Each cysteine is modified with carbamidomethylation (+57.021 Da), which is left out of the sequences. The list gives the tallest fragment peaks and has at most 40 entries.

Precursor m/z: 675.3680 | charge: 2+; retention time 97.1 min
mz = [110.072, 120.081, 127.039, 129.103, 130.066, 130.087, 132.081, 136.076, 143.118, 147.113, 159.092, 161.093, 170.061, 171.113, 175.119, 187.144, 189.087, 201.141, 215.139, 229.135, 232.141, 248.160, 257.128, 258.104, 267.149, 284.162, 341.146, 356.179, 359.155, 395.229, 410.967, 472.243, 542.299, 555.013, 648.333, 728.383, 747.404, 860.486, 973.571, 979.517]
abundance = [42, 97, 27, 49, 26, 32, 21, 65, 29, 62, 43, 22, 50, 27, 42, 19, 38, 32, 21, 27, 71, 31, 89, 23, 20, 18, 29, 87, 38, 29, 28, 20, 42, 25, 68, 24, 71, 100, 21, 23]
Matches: {"TSSTILVSTIDGR": "confident"}
PTMs: none; Monoisotopic mass: 1348.7198 Da; Error: +1.2 ppm; Source protein: Serine/threonine-protein kinase/endoribonuclease ire-1 (ire-1, Q09499); Protein's organism: Caenorhabditis elegans; Measured neutral mass: 1348.721 Da
What each peak is:
* 161.09 = a(2)+
* 175.12 = y(1)+
* 189.09 = b(2)+
* 232.14 = y(2)+
* 359.16 = b(4)-H2O+
* 472.24 = b(5)-H2O+
* 648.33 = y(6)+
* 747.40 = y(7)+
* 860.49 = y(8)+
* 973.57 = y(9)+

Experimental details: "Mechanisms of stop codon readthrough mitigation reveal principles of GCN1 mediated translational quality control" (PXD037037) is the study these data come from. Organisms in this study: Caenorhabditis elegans and Homo sapiens. The proteins were cleaved with trypsin. The fragmentation method was HCD, and the measurements were made on Q Exactive HF.